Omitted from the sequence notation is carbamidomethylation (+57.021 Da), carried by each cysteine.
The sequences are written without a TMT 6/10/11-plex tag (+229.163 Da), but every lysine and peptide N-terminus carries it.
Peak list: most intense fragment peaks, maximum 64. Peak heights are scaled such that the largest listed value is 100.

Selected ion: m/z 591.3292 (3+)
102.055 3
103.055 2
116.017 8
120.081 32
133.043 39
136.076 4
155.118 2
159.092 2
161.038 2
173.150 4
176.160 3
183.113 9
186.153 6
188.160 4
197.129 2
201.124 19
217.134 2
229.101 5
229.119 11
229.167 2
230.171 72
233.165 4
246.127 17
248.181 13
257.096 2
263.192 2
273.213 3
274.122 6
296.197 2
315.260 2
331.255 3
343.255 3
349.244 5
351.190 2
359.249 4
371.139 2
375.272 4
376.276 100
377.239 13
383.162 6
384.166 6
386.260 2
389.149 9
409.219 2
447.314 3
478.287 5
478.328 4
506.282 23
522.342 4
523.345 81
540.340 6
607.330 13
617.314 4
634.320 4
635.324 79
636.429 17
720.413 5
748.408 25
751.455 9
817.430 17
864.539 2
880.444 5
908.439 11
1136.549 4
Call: FEELCLDLFK - toss-up, 50%; FEELCIDLFK - toss-up, 50%
Measured neutral mass: 1770.966 Da
Matched peaks, assuming the first:
| m/z | ion |
|---|---|
| 102.055 | immonium E |
| 120.081 | immonium F |
| 133.043 | immonium C(cam) |
| 201.124 | int(LD-CO) |
| 229.119 | int(LD) |
| 230.171 | whole tag |
| 246.127 | int(LC-CO) |
| 274.122 | int(LC) |
| 349.244 | a1 |
| 359.249 | y1-NH3 |
| 376.276 | y1 |
| 377.239 | b1 |
| 389.149 | int(CLD) |
| 478.287 | a2 |
| 506.282 | b2 |
| 523.345 | y2 |
| 607.330 | a3 |
| 617.314 | b3-H2O |
| 635.324 | b3 |
| 636.429 | y3 |
| 720.413 | a4 |
| 748.408 | b4 |
| 751.455 | y4 |
| 864.539 | y5 |
| 880.444 | a5 |
| 908.439 | b5 |
| 1136.549 | b7 |

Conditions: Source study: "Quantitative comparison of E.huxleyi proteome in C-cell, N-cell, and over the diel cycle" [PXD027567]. Source organism: Emiliania huxleyi. Protease: trypsin. Note that the data were acquired on Q Exactive HF with HCD fragmentation.